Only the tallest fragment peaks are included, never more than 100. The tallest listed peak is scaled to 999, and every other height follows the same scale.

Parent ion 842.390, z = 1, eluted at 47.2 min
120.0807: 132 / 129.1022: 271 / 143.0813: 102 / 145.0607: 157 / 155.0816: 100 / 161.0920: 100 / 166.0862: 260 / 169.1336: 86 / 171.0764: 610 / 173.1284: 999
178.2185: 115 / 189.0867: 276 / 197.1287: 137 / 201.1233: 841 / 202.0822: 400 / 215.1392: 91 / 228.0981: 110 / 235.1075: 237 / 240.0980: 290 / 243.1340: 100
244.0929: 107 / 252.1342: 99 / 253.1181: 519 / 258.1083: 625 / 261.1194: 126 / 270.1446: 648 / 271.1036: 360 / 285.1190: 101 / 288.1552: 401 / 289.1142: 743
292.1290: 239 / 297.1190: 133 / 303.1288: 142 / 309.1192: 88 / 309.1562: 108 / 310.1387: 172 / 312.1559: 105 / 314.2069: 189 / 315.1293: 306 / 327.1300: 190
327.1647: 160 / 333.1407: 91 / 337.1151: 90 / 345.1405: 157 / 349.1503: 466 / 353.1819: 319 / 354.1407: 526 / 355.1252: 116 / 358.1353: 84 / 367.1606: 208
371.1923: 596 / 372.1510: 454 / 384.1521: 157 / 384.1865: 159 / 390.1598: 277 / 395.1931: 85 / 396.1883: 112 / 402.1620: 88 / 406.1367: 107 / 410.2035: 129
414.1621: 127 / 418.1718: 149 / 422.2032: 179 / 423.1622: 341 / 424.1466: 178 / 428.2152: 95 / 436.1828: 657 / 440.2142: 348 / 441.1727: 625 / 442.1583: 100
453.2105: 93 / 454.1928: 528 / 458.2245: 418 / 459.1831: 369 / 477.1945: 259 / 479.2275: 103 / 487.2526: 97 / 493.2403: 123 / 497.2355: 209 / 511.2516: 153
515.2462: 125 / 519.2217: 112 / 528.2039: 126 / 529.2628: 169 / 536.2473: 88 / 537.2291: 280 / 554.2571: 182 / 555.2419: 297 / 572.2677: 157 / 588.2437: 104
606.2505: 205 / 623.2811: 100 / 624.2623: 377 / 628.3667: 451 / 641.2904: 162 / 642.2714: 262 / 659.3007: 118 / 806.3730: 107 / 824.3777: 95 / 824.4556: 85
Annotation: y1 +F 166.0862, y2 +S 253.1181, y3 +G 310.1387, y4 +G 367.1606, y5 +S 454.1928, y6 +T 555.2419, y7 +S 642.2714, b2 +SI 201.1233, b3 +S 288.1552, y2-H2O 235.1075, y3-H2O 292.1290, y4-H2O 349.1503, y5-H2O 436.1828, y6-H2O 537.2291, y7-H2O 624.2623, b4-H2O 371.1923, b5-H2O 458.2245, b6-H2O 515.2462, b7-H2O 572.2677, b8-H2O 659.3007, a2 173.1284, p-H2O 824.3777, int. SGG 202.0822, int. SGGS 289.1142, int. TSGG 303.1288, int. STSG 333.1407, immonium F 120.0807
Shortlist:
- SISTSGGSF | very high, 99%
Mods: none; Formula: C35H55N9O15; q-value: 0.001; Taxon: Homo sapiens

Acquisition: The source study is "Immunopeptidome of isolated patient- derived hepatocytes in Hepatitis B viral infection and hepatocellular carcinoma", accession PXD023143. Biological source: Homo sapiens. Conditions of this sample: extract: HLA-I bound peptides (immunoprecipitation). The peptides under study were measured in the absence of a protease digestion step. Fragmentation was carried out by HCD, with Orbitrap Fusion Lumos as the instrument.